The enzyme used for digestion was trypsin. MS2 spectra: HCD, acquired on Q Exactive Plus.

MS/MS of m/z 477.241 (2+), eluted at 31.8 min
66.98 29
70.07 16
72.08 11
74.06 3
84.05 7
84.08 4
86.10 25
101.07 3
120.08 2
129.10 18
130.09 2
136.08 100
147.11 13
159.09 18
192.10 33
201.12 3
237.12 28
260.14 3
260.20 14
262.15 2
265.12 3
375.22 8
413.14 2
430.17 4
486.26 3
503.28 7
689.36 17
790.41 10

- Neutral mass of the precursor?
  From (m/z − 1.00728) × 2 we get 952.467 Da.

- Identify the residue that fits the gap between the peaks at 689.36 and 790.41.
  Measured gap 101.05 versus residue mass 101.05: a match to threonine (T).

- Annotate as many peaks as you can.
  immonium T: 74.06
immonium Q-NH3: 84.05
immonium K-NH3: 84.08
immonium L/I: 86.10
immonium Q: 101.07
y1-H2O: 129.10
y1-NH3: 130.09
immonium Y: 136.08
y1: 147.11
immonium W: 159.09
a2: 237.12
y2: 260.20
b2: 265.12
y3: 375.22
int. WQD: 430.17
y4-NH3: 486.26
y4: 503.28
y5: 689.36
y6: 790.41

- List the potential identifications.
  YTWQDLK, 99%

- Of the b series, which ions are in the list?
  b2.

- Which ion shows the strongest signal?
  m/z 136.08 is assigned as immonium Y, that is, the immonium ion of tyrosine.